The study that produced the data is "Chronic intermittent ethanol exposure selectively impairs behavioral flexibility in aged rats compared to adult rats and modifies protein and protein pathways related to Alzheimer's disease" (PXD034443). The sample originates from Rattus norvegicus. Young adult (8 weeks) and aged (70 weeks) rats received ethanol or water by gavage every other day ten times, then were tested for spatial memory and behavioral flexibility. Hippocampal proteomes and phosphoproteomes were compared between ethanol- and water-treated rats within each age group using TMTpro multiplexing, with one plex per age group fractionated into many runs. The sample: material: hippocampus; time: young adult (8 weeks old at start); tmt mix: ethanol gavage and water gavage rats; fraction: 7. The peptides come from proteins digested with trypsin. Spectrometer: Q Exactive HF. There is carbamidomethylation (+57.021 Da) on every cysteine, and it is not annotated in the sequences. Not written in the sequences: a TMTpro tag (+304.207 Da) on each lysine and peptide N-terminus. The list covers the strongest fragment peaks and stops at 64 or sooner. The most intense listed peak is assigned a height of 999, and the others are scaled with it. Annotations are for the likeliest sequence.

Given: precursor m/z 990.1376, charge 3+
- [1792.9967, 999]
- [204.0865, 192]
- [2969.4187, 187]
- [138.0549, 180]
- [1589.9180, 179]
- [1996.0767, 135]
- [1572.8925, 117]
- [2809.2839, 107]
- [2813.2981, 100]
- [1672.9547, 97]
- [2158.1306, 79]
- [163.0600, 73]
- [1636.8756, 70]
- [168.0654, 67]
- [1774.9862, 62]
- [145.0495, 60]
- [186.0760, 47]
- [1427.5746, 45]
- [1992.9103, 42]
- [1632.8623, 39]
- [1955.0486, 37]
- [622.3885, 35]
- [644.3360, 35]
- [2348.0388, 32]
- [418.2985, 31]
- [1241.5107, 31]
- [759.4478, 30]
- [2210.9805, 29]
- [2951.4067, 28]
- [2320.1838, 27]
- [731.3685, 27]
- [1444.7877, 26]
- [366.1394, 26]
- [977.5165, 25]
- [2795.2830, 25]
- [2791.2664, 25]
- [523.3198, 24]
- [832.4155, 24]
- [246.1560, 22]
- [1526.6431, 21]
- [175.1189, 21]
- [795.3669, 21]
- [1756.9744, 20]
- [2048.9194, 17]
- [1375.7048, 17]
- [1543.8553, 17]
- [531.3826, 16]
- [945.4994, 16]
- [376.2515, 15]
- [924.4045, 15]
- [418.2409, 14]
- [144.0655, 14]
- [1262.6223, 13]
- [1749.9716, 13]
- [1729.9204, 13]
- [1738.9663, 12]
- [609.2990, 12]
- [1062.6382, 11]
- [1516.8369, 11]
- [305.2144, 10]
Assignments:
y(1): 175.1189
y(2): 246.1560
y(4): 418.2409
y(6): 644.3360
y(7): 731.3685
y(8): 832.4155
y(9): 945.4994
b(1): 418.2985
b(2): 531.3826
ox HexNAc fragment: 138.0549
ox HexNAc fragment: 144.0655
ox HexNAc-2H2O: 168.0654
ox HexNAc-H2O: 186.0760
ox HexNAc: 204.0865
ox HexHexNAc: 366.1394
Y0: 1589.9180
Y1: 1792.9967
Y2: 1996.0767
Y3: 2158.1306
Y4: 2320.1838
whole tag: 305.2144
Potential peptides:
* LLN[Glycan:HexNAc2Hex6]LTSPEATAR: 90%
PTMs: an N-glycan of composition HexNAc2Hex6 on N3 | Elemental formula: C115[13C]7H207N19[15N]2O62 | Calculated monoisotopic mass: 2967.3866 Da | Mass error: +1.5 ppm | Share of listed intensity explained: 58% | Cleavages seen: 9 of 11 | Stretches of unproven order: P7-E8, A9-T10